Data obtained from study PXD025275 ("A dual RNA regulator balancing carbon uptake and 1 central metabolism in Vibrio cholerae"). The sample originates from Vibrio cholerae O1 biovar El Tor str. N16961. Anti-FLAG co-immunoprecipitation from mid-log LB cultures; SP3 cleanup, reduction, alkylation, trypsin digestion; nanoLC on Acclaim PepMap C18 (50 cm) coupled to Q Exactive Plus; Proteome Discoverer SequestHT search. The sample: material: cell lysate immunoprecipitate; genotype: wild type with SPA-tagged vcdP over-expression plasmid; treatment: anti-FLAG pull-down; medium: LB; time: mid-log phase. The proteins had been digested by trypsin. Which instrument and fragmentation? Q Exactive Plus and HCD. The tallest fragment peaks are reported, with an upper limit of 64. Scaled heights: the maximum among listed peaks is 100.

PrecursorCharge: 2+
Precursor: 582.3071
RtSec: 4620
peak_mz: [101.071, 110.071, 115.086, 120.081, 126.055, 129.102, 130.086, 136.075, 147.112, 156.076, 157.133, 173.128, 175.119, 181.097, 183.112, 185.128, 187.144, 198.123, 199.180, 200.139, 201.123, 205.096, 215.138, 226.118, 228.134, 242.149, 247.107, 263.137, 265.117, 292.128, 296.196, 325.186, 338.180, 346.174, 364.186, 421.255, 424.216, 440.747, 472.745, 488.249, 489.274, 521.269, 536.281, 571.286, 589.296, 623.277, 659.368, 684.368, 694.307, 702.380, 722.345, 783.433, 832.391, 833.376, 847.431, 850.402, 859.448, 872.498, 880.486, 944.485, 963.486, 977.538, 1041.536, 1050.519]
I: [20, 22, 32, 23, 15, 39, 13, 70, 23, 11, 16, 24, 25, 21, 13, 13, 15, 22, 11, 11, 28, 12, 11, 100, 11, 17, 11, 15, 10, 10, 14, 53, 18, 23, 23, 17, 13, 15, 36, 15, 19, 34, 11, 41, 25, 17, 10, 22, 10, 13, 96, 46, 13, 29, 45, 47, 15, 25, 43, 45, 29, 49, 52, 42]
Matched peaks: y1 (175.12) | y3 (421.26) | y4 (536.28) | y6 (722.35) | y7 (850.40) | y8 (963.49) | y9 (1050.52) | b2 (201.12) | y7-H2O (832.39) | y7-NH3 (833.38) | b2-H2O (183.11) | b3-H2O (296.20) | a2 (173.13) | imm(Q) (101.07) | imm(F) (120.08)
Likeliest peptide: ISLQGEDFVR
Confidence: 99%
PTMs: none
Formula: C51H82N14O17
Calculated mass: 1162.5982 Da
Share of listed intensity explained: 26%
Source protein: Methylated-DNA--protein-cysteine methyltransferase-related protein (VC_1065, Q9KT40)
Observed mass: 1162.600 Da
Residues whose order the peaks leave open: G5-E6, F8-V9